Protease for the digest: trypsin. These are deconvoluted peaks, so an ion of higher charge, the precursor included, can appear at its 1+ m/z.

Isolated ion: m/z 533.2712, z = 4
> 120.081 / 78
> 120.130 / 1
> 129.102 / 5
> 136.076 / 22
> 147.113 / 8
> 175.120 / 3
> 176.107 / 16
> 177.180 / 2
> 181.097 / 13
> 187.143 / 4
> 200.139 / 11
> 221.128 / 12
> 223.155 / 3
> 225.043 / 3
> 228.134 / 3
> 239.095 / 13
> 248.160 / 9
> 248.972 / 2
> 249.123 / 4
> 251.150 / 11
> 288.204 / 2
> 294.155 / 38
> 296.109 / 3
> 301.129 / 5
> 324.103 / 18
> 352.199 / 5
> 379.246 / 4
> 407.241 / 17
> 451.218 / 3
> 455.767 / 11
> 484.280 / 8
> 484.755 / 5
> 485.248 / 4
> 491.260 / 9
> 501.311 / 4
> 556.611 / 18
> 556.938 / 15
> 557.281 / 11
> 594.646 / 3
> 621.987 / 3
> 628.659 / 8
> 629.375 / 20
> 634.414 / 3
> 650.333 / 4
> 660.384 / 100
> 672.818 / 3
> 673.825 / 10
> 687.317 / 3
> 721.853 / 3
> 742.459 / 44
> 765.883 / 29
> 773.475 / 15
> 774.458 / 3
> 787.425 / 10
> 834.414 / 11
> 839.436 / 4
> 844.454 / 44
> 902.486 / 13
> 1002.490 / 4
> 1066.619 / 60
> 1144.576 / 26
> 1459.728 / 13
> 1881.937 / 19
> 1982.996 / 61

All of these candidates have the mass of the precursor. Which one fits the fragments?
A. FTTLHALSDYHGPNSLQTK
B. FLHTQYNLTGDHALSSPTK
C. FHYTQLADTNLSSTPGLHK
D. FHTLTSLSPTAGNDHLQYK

A (FTTLHALSDYHGPNSLQTK).

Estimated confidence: very strong
Ion assignments:
- imm(F), 120.081
- y1-H2O, 129.102
- imm(Y), 136.076
- y1, 147.113
- a2, 221.128
- internal-LH-CO, 223.155
- y2, 248.160
- b2, 249.123
- internal-LH, 251.150
- internal-YH, 301.129
- internal-TLH, 352.199
- b9-H2O(2+), 484.755
- y9(2+), 491.260
- y15(3+), 556.611
- y12(2+), 673.825
- y13-NH3(2+), 721.853
- y14(2+), 765.883
- y7, 787.425
- y15(2+), 834.414
- y8, 844.454
- y10, 1144.576
- y13, 1459.728
- y17, 1881.937
- y18, 1982.996